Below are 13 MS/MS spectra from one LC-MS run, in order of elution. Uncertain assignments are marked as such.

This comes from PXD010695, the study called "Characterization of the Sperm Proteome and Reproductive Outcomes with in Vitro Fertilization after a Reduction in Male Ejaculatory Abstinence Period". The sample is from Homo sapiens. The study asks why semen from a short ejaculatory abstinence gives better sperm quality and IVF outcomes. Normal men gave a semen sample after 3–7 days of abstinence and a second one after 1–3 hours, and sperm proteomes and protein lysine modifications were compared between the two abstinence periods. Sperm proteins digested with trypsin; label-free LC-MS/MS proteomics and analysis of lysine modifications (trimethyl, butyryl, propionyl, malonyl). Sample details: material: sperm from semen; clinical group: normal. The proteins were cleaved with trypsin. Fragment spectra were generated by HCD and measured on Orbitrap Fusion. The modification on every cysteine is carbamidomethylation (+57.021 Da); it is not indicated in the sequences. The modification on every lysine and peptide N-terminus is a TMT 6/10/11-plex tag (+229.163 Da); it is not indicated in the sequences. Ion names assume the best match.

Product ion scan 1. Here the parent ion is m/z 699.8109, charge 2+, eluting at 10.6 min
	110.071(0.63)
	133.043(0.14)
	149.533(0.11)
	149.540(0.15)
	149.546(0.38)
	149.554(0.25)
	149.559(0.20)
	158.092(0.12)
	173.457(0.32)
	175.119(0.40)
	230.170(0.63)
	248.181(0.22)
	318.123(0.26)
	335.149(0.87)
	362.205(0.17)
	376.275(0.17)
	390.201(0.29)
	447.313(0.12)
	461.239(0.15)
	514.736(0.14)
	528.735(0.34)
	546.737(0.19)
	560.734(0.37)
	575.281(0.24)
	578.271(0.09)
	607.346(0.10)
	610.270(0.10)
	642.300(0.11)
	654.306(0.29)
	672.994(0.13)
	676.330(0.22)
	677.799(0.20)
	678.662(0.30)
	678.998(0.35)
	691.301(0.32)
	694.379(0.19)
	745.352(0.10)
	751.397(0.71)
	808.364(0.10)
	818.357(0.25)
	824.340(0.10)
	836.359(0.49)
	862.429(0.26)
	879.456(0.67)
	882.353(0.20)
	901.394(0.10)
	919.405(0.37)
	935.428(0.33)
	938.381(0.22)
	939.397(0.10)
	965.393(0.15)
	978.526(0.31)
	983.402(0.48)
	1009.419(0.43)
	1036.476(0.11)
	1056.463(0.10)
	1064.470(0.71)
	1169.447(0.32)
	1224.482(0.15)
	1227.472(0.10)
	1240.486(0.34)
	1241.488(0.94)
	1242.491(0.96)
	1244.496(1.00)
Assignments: imm(C(cam)) 133.043 | y(1)-NH3+ 158.092 | y(1)+ 175.119 | whole tag 230.170 | y(2)-NH3+ 318.123 | y(2)+ 335.149 | a(1)+ 362.205 | b(1)+ 390.201 | b(2)+ 461.239 | b(3)+ 575.281 | b(4)+ 676.330 | precursor-NH3++ 691.301 | a(5)+ 808.364 | b(5)-H2O+ 818.357 | y(6)+ 824.340 | b(5)+ 836.359 | b(6)+ 935.428 | y(7)+ 938.381 | y(8)+ 1009.419 | a(7)+ 1036.476 | b(7)+ 1064.470
Match: CANTCVECR - 99%
Modifications: only the fixed ones
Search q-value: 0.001
Precursor neutral mass: 1397.607 Da
Peptide ends: one end was not made by the enzyme

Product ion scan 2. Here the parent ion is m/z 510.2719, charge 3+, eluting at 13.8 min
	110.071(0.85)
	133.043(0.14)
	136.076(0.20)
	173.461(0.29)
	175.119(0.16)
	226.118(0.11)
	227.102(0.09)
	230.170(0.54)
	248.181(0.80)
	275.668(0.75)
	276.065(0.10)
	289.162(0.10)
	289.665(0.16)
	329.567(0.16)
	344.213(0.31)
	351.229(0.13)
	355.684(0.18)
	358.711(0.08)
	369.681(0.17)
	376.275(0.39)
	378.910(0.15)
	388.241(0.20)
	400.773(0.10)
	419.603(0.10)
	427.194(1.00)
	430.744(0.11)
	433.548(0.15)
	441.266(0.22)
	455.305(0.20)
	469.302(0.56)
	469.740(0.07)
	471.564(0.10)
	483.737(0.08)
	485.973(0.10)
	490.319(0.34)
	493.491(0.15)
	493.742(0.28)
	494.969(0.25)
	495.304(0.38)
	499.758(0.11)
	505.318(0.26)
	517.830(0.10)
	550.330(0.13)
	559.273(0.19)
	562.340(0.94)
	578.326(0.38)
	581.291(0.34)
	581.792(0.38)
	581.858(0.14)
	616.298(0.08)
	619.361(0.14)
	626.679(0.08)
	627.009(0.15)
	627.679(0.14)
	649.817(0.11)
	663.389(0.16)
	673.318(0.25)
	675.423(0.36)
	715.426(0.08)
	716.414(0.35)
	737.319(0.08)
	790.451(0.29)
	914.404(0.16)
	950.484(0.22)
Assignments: imm(H) 110.071 | imm(C(cam)) 133.043 | whole tag 230.170 | b(3)++ 289.665 | b(1)+ 344.213 | b(4)++ 369.681 | y(1)+ 376.275 | b(5)++ 427.194 | b(2)+ 441.266 | b(6)++ 483.737 | y(2)+ 505.318 | a(3)+ 550.330 | y(3)+ 562.340 | b(3)+ 578.326 | y(4)+ 675.423 | y(5)+ 790.451 | y(6)+ 950.484
Match: NPHCDLGEK with an M+1 precursor - 99%
Modifications: only the fixed ones
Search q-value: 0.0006
Precursor neutral mass: 1527.794 Da (M+1 peak)

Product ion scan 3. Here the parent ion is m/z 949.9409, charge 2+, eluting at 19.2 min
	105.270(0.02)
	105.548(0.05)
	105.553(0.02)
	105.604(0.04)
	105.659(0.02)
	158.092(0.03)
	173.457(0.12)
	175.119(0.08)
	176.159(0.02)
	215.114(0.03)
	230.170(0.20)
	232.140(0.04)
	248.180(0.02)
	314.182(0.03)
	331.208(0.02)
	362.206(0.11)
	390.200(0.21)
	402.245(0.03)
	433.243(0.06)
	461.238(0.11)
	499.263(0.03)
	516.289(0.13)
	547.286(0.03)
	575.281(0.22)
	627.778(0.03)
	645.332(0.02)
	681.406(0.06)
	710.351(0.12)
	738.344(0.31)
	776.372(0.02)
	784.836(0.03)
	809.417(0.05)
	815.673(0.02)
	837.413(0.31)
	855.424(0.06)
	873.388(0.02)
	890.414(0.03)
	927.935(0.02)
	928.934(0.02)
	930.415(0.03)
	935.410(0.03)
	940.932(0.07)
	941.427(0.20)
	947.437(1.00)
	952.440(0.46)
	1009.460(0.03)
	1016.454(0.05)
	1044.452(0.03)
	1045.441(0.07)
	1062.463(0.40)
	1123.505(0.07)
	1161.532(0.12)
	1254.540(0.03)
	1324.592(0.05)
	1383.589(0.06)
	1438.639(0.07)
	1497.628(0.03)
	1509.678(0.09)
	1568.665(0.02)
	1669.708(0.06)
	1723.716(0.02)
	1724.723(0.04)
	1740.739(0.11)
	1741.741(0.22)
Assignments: y(1)-NH3+ 158.092 | y(1)+ 175.119 | y(2)-NH3+ 215.114 | whole tag 230.170 | y(2)+ 232.140 | y(3)-NH3+ 314.182 | y(3)+ 331.208 | a(1)+ 362.206 | b(1)+ 390.200 | y(4)+ 402.245 | a(2)+ 433.243 | b(2)+ 461.238 | y(5)-NH3+ 499.263 | y(5)+ 516.289 | a(3)+ 547.286 | b(3)+ 575.281 | y(6)+ 645.332 | a(4)+ 710.351 | b(4)+ 738.344 | y(7)+ 776.372 | a(5)+ 809.417 | b(5)+ 837.413 | y(8)-NH3+ 873.388 | y(8)+ 890.414 | y(9)-NH3+ 930.415 | b(6)-NH3+ 935.410 | precursor-H2O++ 940.932 | precursor-NH3++ 941.427 | y(9)+ 947.437 | b(6)+ 952.440 | b(7)+ 1009.460 | y(10)-H2O+ 1044.452 | y(10)-NH3+ 1045.441 | y(10)+ 1062.463 | b(8)+ 1123.505 | y(11)+ 1161.532 | b(9)+ 1254.540 | y(12)+ 1324.592 | b(10)+ 1383.589 | y(13)+ 1438.639 | b(11)+ 1497.628 | y(14)+ 1509.678 | b(12)+ 1568.665
Match: CANYVN(+0.98)GNMENAVGR - 99%
Modifications: deamidation on N6
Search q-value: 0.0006
Precursor neutral mass: 1897.867 Da

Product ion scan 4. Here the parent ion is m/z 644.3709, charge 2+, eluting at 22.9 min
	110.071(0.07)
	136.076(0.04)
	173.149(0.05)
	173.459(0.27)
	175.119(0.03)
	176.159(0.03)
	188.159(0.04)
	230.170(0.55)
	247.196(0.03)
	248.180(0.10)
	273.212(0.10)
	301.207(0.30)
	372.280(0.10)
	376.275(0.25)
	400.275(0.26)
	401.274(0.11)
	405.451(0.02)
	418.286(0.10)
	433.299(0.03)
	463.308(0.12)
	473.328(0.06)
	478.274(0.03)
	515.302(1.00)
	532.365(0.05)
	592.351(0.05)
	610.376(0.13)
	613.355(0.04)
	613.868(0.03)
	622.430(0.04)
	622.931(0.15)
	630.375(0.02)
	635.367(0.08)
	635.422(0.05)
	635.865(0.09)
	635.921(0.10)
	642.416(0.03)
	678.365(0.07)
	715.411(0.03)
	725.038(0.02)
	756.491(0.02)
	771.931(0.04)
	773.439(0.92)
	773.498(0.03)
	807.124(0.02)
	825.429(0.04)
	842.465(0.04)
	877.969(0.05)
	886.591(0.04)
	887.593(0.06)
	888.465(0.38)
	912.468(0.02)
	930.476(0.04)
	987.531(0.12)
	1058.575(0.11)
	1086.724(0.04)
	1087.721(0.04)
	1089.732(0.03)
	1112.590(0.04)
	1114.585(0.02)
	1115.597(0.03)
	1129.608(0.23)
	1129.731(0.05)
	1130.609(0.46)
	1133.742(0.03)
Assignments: imm(Y) 136.076 | whole tag 230.170 | a(1)+ 273.212 | b(1)+ 301.207 | a(2)+ 372.280 | y(1)+ 376.275 | b(2)+ 400.275 | y(2)+ 463.308 | b(3)+ 515.302 | y(3)+ 610.376 | precursor-H2O++ 635.367 | precursor-H2O++ 13C 635.865 | b(4)+ 678.365 | y(4)+ 773.439 | b(5)+ 825.429 | y(5)+ 888.465 | b(6)+ 912.468 | y(6)+ 987.531
Match: AVN(+0.98)YFSK - 99%
Modifications: deamidation on N3
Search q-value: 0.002
Precursor neutral mass: 1286.727 Da

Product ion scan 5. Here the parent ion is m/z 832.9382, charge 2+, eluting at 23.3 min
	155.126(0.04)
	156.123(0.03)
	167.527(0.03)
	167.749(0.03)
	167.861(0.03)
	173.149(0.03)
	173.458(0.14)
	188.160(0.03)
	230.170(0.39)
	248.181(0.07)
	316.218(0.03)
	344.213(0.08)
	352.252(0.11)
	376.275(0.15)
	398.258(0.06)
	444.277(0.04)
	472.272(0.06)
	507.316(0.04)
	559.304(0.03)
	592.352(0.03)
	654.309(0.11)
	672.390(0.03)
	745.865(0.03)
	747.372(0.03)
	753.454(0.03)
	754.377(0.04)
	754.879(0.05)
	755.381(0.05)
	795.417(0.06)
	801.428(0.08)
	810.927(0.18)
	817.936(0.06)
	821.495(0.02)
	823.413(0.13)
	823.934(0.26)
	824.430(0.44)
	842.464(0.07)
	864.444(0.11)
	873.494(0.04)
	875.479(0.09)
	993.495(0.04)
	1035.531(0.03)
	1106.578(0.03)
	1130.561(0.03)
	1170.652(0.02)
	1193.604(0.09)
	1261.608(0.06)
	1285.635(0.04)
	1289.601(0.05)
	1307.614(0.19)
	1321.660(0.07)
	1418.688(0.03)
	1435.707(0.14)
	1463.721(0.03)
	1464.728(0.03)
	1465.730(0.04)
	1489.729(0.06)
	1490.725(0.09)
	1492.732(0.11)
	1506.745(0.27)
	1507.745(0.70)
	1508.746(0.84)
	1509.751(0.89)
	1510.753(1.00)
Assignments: whole tag 230.170 | a(1)+ 316.218 | b(1)+ 344.213 | y(1)+ 376.275 | a(2)+ 444.277 | b(2)+ 472.272 | y(2)+ 507.316 | b(3)+ 559.304 | b(4)+ 672.390 | a(5)+ 795.417 | b(5)+ 823.413 | precursor-H2O++ 823.934 | precursor-NH3++ 824.430 | y(5)+ 842.464 | y(6)+ 993.495 | y(7)+ 1106.578 | y(8)+ 1193.604 | a(9)+ 1261.608 | b(9)+ 1289.601 | y(9)+ 1321.660
Match: NQSLEFSTMK plus a sodium ion in place of a proton (+21.982 Da), site not determined - 75%
Precursor neutral mass: 1663.862 Da

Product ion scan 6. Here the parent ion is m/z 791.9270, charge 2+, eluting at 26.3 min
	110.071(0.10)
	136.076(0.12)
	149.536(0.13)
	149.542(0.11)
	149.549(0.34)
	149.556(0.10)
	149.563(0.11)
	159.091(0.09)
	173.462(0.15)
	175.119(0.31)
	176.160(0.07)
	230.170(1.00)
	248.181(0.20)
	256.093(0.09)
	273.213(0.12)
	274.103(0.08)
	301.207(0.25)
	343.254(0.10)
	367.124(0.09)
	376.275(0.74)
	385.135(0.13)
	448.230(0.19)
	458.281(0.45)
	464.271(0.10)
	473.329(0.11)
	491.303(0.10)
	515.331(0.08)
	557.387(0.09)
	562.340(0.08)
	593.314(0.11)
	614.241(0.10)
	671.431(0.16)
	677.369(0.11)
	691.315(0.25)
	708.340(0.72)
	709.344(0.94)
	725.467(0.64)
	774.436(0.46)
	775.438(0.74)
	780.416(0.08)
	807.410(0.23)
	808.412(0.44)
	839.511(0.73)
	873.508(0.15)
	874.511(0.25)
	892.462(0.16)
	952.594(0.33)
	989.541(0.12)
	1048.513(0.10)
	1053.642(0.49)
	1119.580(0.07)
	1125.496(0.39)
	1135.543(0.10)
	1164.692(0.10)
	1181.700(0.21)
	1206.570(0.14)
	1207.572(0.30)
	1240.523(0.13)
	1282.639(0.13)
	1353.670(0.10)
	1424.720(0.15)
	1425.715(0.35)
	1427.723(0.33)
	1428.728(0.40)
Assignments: imm(Y) 136.076 | imm(W) 159.091 | whole tag 230.170 | a(1)+ 273.213 | b(1)+ 301.207 | y(1)+ 376.275 | b(2)+ 464.271 | y(2)+ 491.303 | b(3)+ 593.314 | b(4)+ 708.340 | b(4)+ 13C 709.344 | y(4)+ 774.436 | y(4)+ 13C 775.438 | b(5)+ 807.410 | b(5)+ 13C 808.412 | y(5)+ 873.508 | y(5)+ 13C 874.511
Match: AYEDVPWDK with an M+2 precursor - 99%
Modifications: only the fixed ones
Precursor neutral mass: 1581.839 Da (M+2 peak)

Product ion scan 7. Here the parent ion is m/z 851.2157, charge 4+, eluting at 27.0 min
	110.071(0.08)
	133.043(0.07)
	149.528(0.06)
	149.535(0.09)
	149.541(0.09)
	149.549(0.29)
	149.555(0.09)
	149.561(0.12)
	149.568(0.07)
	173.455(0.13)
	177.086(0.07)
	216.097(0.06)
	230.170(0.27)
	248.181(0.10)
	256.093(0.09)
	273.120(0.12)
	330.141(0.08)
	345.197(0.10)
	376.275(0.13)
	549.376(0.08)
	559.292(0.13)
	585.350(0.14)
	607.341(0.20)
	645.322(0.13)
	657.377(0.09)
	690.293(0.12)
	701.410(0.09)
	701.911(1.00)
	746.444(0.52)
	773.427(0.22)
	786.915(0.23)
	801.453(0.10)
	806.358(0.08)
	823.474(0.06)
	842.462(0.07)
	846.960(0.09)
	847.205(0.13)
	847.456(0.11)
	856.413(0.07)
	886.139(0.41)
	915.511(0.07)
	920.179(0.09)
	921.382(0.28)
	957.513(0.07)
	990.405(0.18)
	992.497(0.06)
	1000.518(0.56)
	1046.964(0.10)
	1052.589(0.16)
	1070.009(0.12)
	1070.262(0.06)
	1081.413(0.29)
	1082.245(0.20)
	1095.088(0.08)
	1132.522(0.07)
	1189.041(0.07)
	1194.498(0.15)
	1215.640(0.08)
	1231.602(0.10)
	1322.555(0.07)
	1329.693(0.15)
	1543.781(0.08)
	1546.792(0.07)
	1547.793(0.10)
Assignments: imm(C(cam)) 133.043 | whole tag 230.170 | b(1)+ 345.197 | y(1)+ 376.275 | b(6)++ 607.341 | b(3)+ 645.322 | DPSK internal 657.377 | y(8)++ 701.911 | y(4)+ 746.444 | b(9)++ 786.915 | precursor-NH3++++ 846.960 | precursor-NH3++++ 13C 847.205 | precursor-NH3++++ 13C2 847.456 | b(5)+ 856.413 | b(17)+++ 886.139 | y(12)++ 915.511 | b(13)++ 1000.518 | y(15)++ 1095.088
Match: N(+0.98)WNPNKPFDQALDPSKDPCLK - 85%
Modifications: deamidation on N1
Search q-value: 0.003
Precursor neutral mass: 3400.834 Da

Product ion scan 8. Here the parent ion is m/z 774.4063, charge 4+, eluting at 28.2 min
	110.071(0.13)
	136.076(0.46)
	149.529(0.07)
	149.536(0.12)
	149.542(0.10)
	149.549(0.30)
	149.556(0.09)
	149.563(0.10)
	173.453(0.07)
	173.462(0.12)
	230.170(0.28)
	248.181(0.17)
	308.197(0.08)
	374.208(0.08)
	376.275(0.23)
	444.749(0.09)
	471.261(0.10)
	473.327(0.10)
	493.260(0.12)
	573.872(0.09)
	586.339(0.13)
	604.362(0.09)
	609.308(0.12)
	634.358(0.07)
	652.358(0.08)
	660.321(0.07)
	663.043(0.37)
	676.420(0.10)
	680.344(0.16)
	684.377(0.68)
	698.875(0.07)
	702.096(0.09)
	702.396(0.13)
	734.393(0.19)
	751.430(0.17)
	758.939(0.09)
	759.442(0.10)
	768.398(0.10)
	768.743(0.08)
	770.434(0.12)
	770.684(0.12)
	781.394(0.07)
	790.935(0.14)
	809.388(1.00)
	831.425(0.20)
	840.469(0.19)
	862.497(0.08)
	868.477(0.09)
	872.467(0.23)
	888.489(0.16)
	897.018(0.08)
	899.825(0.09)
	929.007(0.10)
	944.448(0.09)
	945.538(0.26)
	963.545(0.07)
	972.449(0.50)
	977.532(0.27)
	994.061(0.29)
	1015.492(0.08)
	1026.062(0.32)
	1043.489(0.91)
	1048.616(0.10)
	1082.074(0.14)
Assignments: imm(Y) 136.076 | whole tag 230.170 | PPI internal 308.197 | PIY internal 374.208 | y(1)+ 376.275 | PPIY internal 471.261 | b(3)+ 609.308 | y(3)+ 634.358 | b(4)+ 680.344 | y(13)+++ 684.377 | y(7)++ 698.875 | y(8)-CH4SO++ 702.396 | y(8)++ 734.393 | y(9)-CH4SO++ 758.939 | y(9)-CH4SO++ 13C 759.442 | a(5)+ 781.394 | y(9)++ 790.935 | b(5)+ 809.388 | y(10)-CH4SO++ 840.469 | y(10)++ 872.467 | y(11)++ 929.007 | y(12)-CH4SO++ 945.538 | b(6)+ 972.449 | y(12)++ 977.532 | y(13)-CH4SO++ 994.061 | a(7)+ 1015.492 | y(13)++ 1026.062 | b(7)+ 1043.489
Match: YSEAEYAPPIYIAEM(+15.99)EKEEK with an M+1 precursor - 99%
Modifications: oxidation on M15
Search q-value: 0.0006
Precursor neutral mass: 3093.596 Da (M+1 peak)

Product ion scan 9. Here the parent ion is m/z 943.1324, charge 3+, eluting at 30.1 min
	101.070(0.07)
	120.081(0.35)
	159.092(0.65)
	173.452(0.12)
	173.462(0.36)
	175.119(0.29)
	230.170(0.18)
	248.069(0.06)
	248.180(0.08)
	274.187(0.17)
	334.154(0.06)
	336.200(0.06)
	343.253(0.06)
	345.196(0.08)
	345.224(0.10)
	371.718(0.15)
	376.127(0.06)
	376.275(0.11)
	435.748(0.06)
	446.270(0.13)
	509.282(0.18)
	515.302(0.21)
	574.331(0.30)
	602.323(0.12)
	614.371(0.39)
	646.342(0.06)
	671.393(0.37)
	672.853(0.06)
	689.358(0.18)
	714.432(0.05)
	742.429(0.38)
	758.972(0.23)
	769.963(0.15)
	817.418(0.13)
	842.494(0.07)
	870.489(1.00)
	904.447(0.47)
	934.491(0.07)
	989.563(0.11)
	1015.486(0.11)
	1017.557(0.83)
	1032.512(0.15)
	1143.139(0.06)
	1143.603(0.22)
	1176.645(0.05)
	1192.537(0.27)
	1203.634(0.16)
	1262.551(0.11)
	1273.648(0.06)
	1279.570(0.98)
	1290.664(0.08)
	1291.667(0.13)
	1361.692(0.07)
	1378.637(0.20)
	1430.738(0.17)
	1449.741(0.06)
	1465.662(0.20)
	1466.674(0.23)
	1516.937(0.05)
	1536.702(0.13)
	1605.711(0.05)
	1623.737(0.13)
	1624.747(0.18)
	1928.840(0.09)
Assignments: imm(Q) 101.070 | imm(F) 120.081 | imm(W) 159.092 | y(1)+ 175.119 | whole tag 230.170 | SC internal 248.069 | y(2)+ 274.187 | FW internal 334.154 | b(1)+ 345.196 | y(3)+ 345.224 | SCQ internal 376.127 | y(4)+ 446.270 | b(3)+ 515.302 | y(5)+ 574.331 | b(4)+ 614.371 | b(5)+ 671.393 | y(6)+ 689.358 | a(6)+ 714.432 | b(6)+ 742.429 | y(7)+ 817.418 | a(7)+ 842.494 | b(7)+ 870.489 | y(8)+ 904.447 | a(8)+ 989.563 | y(9)-NH3+ 1015.486 | b(8)+ 1017.557 | y(9)+ 1032.512 | y(10)+ 1192.537 | b(9)+ 1203.634 | y(11)-NH3+ 1262.551 | b(10)-NH3+ 1273.648 | y(11)+ 1279.570 | b(10)+ 1290.664 | b(10)+ 13C 1291.667 | b(11)+ 1361.692 | y(12)+ 1378.637 | b(12)-H2O+ 1430.738 | y(13)+ 1465.662 | y(13)+ 13C 1466.674 | y(14)+ 1536.702 | y(15)+ 1623.737 | y(15)+ 13C 1624.747
Match: DGLVGAQFWSASVSCQSQDQTAVR with an M+1 precursor - 99%
Modifications: only the fixed ones
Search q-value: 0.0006
Precursor neutral mass: 2826.375 Da (M+1 peak)

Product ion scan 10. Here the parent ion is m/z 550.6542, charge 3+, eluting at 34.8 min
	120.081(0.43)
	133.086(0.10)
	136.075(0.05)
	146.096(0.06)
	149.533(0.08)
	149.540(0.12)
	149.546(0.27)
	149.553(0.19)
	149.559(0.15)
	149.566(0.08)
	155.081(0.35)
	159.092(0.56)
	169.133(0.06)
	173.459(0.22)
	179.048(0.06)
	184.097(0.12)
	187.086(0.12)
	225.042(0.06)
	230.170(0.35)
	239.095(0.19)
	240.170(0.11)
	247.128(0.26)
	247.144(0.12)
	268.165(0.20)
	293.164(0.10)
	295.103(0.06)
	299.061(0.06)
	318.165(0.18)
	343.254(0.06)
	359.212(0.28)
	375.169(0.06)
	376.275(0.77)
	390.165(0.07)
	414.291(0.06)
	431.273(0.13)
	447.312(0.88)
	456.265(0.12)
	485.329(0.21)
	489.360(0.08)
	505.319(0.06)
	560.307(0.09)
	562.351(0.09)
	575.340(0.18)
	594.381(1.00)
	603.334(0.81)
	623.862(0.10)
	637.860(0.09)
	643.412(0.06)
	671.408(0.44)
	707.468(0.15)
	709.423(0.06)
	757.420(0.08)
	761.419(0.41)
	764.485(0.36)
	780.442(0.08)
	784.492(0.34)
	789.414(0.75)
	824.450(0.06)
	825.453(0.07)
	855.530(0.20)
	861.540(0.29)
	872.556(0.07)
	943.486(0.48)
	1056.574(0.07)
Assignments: imm(F) 120.081 | PG internal 155.081 | imm(W) 159.092 | whole tag 230.170 | PGL internal 268.165 | b(1)+ 359.212 | y(1)+ 376.275 | y(6)++ 431.273 | y(2)+ 447.312 | b(2)+ 456.265 | a(3)+ 575.340 | y(3)+ 594.381 | b(3)+ 603.334 | y(9)-NH3++ 637.860 | y(4)+ 707.468 | a(4)+ 761.419 | y(5)+ 764.485 | b(4)+ 789.414 | y(6)+ 861.540 | b(6)+ 943.486 | b(7)+ 1056.574
Match: EPFWPGLFAK - 99%
Modifications: only the fixed ones
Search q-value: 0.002
Precursor neutral mass: 1648.941 Da
Peptide ends: one end was not made by the enzyme

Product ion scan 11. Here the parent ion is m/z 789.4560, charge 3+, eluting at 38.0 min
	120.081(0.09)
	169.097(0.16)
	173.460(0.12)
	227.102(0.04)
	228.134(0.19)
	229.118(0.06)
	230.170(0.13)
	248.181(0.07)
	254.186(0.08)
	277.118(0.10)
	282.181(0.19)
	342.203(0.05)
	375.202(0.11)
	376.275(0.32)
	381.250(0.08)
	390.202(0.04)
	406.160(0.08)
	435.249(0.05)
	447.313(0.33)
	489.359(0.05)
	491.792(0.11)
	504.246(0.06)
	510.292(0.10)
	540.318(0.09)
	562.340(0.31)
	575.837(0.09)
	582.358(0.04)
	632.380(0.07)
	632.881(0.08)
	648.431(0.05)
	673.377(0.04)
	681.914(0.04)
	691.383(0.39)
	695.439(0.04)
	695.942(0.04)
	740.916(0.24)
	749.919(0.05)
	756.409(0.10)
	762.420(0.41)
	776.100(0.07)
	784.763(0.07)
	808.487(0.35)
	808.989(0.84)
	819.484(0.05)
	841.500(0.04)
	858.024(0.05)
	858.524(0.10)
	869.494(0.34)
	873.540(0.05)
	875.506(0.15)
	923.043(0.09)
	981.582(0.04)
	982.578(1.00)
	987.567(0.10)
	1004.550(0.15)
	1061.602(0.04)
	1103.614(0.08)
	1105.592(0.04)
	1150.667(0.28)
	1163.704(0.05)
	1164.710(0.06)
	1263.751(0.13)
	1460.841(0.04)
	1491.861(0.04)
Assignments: PA internal 169.097 | VE internal 229.118 | whole tag 230.170 | LPA internal 282.181 | IVE internal 342.203 | y(1)+ 376.275 | PAIV internal 381.250 | y(2)+ 447.313 | PAIVE internal 510.292 | y(3)+ 562.340 | y(4)-H2O+ 673.377 | y(4)+ 691.383 | b(5)+ 756.409 | y(5)+ 762.420 | a(6)+ 841.500 | b(6)+ 869.494 | y(6)+ 875.506 | b(7)+ 982.578 | y(7)+ 1004.550 | y(8)+ 1103.614 | b(9)+ 1150.667 | b(10)+ 1263.751 | b(12)+ 1491.861
Match: Q(-17.03)LSQSLLPAIVELAEDAK - 35% / QLSQ(-17.03)SLLPAIVELAEDAK - 35%
Precursor neutral mass: 2365.346 Da

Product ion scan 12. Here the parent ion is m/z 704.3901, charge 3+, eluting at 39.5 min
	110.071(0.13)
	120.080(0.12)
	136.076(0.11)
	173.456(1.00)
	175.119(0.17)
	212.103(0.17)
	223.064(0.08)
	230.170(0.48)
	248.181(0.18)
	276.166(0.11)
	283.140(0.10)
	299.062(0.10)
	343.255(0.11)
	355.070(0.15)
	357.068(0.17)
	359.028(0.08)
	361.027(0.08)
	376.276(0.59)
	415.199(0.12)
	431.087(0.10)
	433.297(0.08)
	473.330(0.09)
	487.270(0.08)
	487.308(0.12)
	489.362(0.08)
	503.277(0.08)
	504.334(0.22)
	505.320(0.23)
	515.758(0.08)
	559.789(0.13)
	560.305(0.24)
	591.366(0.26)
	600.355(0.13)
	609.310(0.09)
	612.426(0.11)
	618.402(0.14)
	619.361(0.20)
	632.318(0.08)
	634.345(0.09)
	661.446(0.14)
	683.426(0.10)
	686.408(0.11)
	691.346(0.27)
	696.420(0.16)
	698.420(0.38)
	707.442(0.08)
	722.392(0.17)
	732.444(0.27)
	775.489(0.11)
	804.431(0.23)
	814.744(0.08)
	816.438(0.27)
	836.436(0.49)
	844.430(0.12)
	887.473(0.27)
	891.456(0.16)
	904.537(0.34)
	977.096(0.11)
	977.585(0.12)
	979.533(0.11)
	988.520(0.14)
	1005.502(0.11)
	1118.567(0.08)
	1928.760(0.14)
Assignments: imm(F) 120.080 | imm(Y) 136.076 | whole tag 230.170 | PNA internal 283.140 | y(1)+ 376.276 | y(2)-NH3+ 487.308 | y(2)+ 504.334 | b(3)+ 609.310 | y(3)+ 619.361 | b(4)+ 722.392 | y(4)+ 732.444 | b(5)+ 836.436 | b(8)+ 1118.567
Match: DYTINPNAFLLDQK with an M+1 precursor - 99%
Modifications: only the fixed ones
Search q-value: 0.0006
Precursor neutral mass: 2110.148 Da (M+1 peak)

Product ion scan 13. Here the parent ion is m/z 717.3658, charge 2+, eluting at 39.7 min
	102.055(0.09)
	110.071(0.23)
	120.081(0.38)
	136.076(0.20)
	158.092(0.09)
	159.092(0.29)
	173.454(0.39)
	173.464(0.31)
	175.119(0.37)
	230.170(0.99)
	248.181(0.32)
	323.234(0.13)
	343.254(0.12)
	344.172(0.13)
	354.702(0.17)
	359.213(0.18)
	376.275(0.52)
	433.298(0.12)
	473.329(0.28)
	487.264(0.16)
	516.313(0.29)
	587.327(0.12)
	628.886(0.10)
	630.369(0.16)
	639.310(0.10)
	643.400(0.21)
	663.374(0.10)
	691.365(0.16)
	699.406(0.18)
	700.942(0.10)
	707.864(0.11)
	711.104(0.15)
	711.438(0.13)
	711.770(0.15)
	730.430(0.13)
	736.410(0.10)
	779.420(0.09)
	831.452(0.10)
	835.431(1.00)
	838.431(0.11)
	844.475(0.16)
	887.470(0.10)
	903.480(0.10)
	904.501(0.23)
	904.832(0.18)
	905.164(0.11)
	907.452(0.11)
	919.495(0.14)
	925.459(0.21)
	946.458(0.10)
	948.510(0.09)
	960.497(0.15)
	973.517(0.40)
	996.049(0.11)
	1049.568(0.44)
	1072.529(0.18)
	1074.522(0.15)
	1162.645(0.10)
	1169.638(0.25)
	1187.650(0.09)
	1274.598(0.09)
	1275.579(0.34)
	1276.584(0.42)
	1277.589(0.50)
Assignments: imm(E) 102.055 | imm(F) 120.081 | y(1)-NH3+ 158.092 | imm(W) 159.092 | y(1)+ 175.119 | whole tag 230.170 | y(2)-NH3+ 344.172 | b(1)+ 359.213 | b(4)+ 691.365 | precursor-H2O++ 707.864 | b(5)+ 838.431 | b(6)-H2O+ 907.452 | b(6)+ 925.459 | y(7)+ 946.458 | b(7)+ 1072.529 | y(8)+ 1074.522
Match: EQGFFSFWR with an M+1 precursor - 99%
Modifications: only the fixed ones
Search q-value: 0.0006
Precursor neutral mass: 1432.717 Da (M+1 peak)